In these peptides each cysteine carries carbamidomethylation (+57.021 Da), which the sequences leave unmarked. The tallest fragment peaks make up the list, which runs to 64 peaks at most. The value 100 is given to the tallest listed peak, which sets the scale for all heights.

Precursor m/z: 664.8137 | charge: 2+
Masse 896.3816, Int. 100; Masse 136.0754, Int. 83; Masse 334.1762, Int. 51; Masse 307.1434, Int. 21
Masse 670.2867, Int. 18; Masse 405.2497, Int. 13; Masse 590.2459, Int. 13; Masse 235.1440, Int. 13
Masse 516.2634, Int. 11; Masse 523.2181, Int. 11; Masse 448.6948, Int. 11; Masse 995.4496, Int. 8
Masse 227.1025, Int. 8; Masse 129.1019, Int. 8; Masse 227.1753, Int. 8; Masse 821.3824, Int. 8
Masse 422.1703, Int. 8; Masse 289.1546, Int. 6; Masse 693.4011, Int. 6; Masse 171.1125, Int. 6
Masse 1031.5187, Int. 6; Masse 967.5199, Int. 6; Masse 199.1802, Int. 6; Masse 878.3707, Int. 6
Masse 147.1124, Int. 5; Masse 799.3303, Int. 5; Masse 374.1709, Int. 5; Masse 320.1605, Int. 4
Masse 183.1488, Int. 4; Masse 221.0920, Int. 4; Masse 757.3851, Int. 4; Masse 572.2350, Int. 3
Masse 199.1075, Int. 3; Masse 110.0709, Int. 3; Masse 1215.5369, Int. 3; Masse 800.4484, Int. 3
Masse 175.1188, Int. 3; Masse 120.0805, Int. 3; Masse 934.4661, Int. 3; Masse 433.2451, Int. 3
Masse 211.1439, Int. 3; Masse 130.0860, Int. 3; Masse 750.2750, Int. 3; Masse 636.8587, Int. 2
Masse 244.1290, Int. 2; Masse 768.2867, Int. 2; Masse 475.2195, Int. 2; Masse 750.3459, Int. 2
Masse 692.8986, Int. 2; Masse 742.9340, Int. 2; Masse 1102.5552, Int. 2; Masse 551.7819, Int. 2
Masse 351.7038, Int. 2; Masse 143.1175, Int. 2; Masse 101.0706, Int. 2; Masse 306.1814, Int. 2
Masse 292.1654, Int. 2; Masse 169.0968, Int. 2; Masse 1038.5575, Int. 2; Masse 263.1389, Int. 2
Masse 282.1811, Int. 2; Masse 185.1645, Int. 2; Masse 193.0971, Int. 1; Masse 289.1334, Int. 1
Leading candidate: LGYVPEFTDCK, probability 99%
Elemental formula: C60H89N13O19S | Theoretical neutral mass: 1327.6118 Da | Mass error: +0.8 ppm | Bonds covered: 10 of 10 | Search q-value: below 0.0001
What each peak is:
120.0805 imm(F)
129.1019 y1-H2O
130.0860 y1-NH3
136.0754 imm(Y)
143.1175 a2
147.1124 y1
171.1125 b2
193.0971 int GY-CO
199.1075 int PE-CO
221.0920 int GY
227.1025 int PE
235.1440 int YV-CO
263.1389 int YV
289.1334 y2-H2O
306.1814 a3
307.1434 y2
320.1605 int GYV
334.1762 b3
374.1709 int PEF
405.2497 a4
422.1703 y3
433.2451 b4
448.6948 y7++
475.2195 int PEFT
523.2181 y4
590.2459 int PEFTD
670.2867 y5
750.2750 int PEFTDC
799.3303 y6
878.3707 y7-H2O
896.3816 y7
995.4496 y8
1215.5369 y10

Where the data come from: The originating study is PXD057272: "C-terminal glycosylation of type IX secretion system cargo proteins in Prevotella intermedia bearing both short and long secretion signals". The sample originates from Prevotella intermedia ATCC 25611 = DSM 20706. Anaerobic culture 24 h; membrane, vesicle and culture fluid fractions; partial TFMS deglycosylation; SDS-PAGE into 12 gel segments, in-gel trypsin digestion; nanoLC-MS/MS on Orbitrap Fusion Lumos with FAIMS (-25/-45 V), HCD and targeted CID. Experimental condition: strain: ATCC 25611; medium: brain-heart infusion and tryptic soy broth with hemin, vitamin K and cysteine; time: 24 h growth. Protease: trypsin. The instrument was Orbitrap Fusion Lumos.